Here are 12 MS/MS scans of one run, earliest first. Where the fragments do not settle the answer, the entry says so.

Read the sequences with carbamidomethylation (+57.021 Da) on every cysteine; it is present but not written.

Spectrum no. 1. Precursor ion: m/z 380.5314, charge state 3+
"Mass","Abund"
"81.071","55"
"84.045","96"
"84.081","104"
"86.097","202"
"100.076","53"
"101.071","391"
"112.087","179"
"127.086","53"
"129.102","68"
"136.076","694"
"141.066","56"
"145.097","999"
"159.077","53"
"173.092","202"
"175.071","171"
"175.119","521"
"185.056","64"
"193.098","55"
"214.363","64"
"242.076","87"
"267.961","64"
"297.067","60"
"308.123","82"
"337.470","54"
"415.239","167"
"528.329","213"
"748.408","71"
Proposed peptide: unknown

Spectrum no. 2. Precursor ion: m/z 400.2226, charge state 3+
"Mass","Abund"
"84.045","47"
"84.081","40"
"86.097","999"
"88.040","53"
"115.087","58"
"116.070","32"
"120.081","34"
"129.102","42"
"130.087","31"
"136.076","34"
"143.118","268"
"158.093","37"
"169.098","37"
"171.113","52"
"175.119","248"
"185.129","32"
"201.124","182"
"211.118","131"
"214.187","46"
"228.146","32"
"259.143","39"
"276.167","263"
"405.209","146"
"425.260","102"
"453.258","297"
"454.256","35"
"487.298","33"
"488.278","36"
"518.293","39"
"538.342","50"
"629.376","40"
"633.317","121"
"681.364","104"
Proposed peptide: SLEEPRAVAAR [low]
Annotated peaks: imm. L/I 86.097; internal-AV-28 143.118; y1 175.119; b2 201.124; internal-AV 171.113; imm. E-18 84.045; y1-17 158.093; y5 487.298; y2-18 228.146

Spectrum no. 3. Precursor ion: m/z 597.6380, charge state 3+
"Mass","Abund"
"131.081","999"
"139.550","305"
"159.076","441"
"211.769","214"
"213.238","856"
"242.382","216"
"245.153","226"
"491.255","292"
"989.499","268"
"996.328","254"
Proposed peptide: SAVDATTRGDVGAVTSAGR [low]
Annotated peaks: a2 131.081; b2 159.076; y5 491.255; y11 989.499

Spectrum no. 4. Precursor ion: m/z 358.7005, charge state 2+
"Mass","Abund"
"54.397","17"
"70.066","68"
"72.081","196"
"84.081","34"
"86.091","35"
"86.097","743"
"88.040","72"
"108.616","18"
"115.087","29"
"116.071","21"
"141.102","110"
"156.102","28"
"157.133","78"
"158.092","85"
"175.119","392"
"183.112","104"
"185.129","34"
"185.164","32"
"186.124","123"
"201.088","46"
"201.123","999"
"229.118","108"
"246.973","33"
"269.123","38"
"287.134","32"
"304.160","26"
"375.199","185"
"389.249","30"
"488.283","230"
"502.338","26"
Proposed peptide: unassigned

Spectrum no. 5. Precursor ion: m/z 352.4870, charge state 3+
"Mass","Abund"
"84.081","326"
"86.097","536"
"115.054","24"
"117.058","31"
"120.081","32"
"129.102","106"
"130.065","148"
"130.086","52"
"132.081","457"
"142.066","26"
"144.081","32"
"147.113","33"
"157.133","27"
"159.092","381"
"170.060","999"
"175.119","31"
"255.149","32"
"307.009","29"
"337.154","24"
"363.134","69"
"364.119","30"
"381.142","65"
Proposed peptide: unassigned

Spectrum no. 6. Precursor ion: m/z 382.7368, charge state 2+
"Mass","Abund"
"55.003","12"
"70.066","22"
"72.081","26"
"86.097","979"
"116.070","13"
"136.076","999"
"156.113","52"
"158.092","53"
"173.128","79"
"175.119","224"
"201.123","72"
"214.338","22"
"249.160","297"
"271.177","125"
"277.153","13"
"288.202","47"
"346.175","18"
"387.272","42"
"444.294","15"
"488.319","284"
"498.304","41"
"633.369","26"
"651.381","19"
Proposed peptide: unassigned

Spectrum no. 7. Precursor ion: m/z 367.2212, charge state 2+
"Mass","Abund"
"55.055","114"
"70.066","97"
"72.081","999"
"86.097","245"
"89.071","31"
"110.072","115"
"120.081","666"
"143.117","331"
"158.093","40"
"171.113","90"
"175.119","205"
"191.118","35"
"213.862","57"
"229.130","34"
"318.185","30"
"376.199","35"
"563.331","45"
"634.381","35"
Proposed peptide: VAGLFAR [very low]
Annotated peaks: imm. V 72.081; imm. F 120.081; a2 143.117; imm. L/I 86.097; y1 175.119; b2 171.113; y5 563.331; y1-17 158.093; y3-17 376.199; y2-17 229.130

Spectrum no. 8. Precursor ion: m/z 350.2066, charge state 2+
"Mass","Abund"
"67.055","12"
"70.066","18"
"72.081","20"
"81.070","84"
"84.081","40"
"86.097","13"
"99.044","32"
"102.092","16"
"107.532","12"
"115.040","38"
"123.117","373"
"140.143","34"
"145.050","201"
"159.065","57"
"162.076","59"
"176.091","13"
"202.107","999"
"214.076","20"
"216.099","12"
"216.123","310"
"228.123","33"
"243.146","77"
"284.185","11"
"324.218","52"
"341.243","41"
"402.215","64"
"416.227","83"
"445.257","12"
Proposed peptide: no reliable match

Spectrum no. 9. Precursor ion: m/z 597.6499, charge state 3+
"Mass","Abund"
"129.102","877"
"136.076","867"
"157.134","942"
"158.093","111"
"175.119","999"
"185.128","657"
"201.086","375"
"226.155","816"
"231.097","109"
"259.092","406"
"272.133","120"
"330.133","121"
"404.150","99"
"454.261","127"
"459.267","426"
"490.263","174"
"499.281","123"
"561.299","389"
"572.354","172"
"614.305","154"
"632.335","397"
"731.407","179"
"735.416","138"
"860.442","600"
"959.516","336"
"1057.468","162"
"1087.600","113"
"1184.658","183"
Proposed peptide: unassigned
Part of the spectrum fits: LAEEYPKVEVAASLDR (3+, m/z 597.32): y1 175.119; b2 185.128; y4 490.263; y5 561.299; y6 632.335; y7 731.407; y8 860.442; y9 959.516; y11 1184.658

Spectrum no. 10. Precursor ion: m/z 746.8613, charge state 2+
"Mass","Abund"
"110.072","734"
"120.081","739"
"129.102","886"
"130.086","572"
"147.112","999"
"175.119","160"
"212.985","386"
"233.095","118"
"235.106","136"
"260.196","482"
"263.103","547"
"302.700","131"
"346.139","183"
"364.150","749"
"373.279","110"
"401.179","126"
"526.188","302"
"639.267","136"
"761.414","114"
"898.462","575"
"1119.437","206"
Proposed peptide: not identified

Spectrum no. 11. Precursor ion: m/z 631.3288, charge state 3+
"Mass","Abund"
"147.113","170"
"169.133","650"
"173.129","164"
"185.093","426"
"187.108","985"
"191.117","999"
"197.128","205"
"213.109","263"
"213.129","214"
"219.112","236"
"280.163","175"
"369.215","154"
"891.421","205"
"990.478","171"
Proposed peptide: AFTTPVTALVSDGKNDAGK [low]
Annotated peaks: a2 191.117; y2-17 187.108; internal-PV-28 169.133; b2 219.112; y9 891.421; internal-PV 197.128; y10 990.478; y1 147.113; internal-PVTA 369.215

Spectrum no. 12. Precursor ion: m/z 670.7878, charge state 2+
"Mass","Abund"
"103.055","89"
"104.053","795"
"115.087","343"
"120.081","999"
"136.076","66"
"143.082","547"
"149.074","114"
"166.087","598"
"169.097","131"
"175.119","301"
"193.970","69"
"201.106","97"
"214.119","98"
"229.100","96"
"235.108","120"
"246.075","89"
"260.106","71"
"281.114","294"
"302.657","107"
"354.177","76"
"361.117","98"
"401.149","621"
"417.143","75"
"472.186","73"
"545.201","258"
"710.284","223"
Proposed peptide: not identified

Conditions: Organism of origin: Microbacterium sp. LEw-1055. Sample details: strain: Viu22. The enzyme used for digestion was trypsin. Spectra were acquired on Q Exactive HF.